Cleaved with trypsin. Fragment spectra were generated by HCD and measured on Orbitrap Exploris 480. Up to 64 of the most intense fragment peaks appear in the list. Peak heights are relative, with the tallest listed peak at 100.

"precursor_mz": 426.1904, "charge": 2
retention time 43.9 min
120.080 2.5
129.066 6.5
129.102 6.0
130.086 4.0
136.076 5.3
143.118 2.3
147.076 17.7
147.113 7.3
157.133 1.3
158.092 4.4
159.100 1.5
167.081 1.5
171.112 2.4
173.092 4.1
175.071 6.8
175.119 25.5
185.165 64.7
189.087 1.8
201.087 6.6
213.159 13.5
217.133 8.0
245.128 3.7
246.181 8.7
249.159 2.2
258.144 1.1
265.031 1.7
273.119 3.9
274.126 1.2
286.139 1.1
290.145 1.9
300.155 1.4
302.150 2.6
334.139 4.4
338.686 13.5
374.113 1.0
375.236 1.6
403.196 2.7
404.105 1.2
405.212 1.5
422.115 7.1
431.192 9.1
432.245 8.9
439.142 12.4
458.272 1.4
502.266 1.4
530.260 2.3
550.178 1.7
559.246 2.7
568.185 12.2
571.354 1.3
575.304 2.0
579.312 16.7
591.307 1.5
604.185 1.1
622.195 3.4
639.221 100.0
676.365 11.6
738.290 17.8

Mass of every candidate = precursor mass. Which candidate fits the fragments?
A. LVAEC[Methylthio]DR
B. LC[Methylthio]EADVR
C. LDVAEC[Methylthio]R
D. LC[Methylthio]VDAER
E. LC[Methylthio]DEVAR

Selected: A, LVAEC[Methylthio]DR.

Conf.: 99%
Explained peaks:
- 175.119: y1
- 290.145: y2
- 439.142: y3
- 568.185: y4
- 639.221: y5
- 738.290: y6
- 213.159: b2
- 158.092: y1-NH3
- 273.119: y2-NH3
- 422.115: y3-NH3
- 550.178: y4-H2O
- 622.195: y5-NH3
- 185.165: a2
- 143.118: int VA-CO
- 171.112: int VA
- 173.092: int AE-CO
- 201.087: int AE
- 265.031: int C[Methylthio]D
- 300.155: int VAE